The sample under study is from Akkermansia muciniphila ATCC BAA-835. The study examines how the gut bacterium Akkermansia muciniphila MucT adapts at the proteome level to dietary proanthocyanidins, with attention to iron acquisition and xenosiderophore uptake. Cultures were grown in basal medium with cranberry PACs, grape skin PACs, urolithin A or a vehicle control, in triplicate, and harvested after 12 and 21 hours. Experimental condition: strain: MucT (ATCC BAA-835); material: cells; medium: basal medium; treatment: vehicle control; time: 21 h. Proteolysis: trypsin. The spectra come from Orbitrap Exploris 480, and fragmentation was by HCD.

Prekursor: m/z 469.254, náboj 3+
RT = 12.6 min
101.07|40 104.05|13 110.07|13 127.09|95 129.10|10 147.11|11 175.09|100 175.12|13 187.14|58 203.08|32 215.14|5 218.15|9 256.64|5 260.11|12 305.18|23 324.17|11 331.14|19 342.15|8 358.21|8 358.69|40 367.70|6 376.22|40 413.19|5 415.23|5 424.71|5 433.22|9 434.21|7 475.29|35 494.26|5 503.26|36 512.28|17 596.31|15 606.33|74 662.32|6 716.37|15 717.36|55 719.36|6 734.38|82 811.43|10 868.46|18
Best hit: TISVHGPTTPGPNK
Probability correct: 0.99
Other possibilities: none in contention
PTMs: none; Monoisotopic mass: 1404.7361 Da; Matched intensity: 23%; Protein match: Uncharacterized protein (Amuc_2123, B2UPQ4); Location: 151-164
Peak labels:
a2 187.14
y10^2 503.26
y9 868.46
y5 512.28
y12^2 596.31
imm H 110.07
y1 147.11
int(SVH) 324.17
y1-18 129.10
y8 811.43
y3 358.21
y5^2 256.64
b2 215.14
y4 415.23